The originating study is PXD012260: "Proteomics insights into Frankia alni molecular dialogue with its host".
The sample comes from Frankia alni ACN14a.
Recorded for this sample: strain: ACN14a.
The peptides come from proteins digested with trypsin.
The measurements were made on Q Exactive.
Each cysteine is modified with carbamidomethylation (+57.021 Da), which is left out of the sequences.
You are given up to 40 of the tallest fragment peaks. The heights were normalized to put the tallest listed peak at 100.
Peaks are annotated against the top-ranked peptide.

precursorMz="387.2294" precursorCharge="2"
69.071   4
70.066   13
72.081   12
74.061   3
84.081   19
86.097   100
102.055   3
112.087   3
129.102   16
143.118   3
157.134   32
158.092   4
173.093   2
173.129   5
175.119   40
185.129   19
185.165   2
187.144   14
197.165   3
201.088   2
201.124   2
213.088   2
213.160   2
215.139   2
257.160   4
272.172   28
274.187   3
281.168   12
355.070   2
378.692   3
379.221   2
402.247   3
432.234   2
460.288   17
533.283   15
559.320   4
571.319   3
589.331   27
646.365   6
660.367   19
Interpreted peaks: 72.081 [imm. V]; 86.097 [imm. L/I]; 102.055 [imm. E]; 112.087 [imm. R-NH3]; 157.134 [a2]; 158.092 [y1-NH3]; 173.093 [int. AE-CO]; 175.119 [y1]; 185.129 [b2]; 201.088 [int. AE]; 257.160 [y2-NH3]; 274.187 [y2]; 460.288 [y4]; 571.319 [y5-H2O]; 589.331 [y5]; 660.367 [y6]
Candidate: IAESVVR (confidence 0.99)
Modified residues: none
Formula: C33H60N10O11
Bond coverage: 5 of 6
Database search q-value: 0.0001
From protein: Ribosomal RNA small subunit methyltransferase H (rsmH, Q0RNP9)
Organism: Frankia alni